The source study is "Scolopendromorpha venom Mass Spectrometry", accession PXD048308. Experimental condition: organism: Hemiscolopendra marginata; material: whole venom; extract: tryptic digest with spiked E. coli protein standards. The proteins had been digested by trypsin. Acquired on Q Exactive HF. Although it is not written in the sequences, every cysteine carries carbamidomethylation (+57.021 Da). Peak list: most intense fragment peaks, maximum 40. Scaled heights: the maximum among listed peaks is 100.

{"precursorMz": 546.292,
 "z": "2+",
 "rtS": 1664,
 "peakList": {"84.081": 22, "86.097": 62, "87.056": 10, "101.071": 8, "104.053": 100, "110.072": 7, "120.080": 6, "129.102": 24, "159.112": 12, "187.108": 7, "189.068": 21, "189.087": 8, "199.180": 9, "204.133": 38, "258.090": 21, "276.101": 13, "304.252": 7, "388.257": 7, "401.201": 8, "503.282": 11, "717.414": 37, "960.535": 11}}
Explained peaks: {"y2 +GK": 204.133, "y4 +AI": 388.257, "y5 +D": 503.282, "y7 +TI": 717.414, "y10 +GSV": 960.535, "b2 +MG": 189.068, "b3 +S": 276.101, "y1-H2O": 129.102, "y2-NH3": 187.108, "b3-H2O": 258.090, "internal TIDA": 401.201, "imm. K-NH3": 84.081, "imm. L/I": 86.097, "imm. M": 104.053}
Top hit: MGSVTIDAIGK (prob. 99%)
Modifications: none; Calculated mass: 1090.5692 Da; Matched intensity: 85%; Cleavages seen: 7 of 10; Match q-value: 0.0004; Source protein: Scol-DUF3472 (A0A646QFL5); Measured neutral mass: 1090.569 Da; Order not shown by the fragments: T5-I6, A8-I9, G10-K11